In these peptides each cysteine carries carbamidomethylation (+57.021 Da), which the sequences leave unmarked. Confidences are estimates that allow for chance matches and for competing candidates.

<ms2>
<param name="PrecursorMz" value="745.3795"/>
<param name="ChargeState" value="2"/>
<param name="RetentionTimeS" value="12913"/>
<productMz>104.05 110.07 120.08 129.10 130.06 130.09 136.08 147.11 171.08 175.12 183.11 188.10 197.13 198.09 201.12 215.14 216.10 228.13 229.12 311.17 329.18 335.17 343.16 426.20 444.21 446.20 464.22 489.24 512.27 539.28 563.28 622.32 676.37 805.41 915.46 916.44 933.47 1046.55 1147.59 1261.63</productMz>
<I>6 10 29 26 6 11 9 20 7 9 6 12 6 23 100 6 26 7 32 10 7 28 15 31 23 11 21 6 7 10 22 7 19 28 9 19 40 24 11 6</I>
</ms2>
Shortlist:
- DINTLQEIVEGMK (confidence 99%)
Mods: none | Molecular formula: C63H108N16O23S | Mass error: -3.3 ppm | Measured neutral mass: 1488.744 Da | Residues whose order the peaks leave open: D1-I2, G11-M12
Fragment matches:
201.12: a_2
933.47: y_8
229.12: b_2
426.20: b_4-H2O
335.17: y_3
805.41: y_7
216.10: int NT
129.10: y_1-H2O
1046.55: y_9
444.21: b_4
198.09: int NT-H2O
563.28: y_5
464.22: y_4
147.11: y_1
916.44: y_8-NH3
676.37: y_6
343.16: b_3
188.10: int NT-CO
130.09: y_1-NH3
446.20: y_4-H2O
1147.59: y_10
539.28: b_5-H2O
311.17: int INT-H2O
915.46: y_8-H2O
329.18: int INT
622.32: y_11-H2O++
228.13: int IN
1261.63: y_11
104.05: immonium M
215.14: int TL
197.13: int TL-H2O

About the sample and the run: Biological source: Homo sapiens. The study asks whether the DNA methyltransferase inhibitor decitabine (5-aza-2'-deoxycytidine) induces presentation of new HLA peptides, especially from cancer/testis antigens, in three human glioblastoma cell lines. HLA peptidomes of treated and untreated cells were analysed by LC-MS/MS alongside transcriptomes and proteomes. Fragmentation mode: HCD.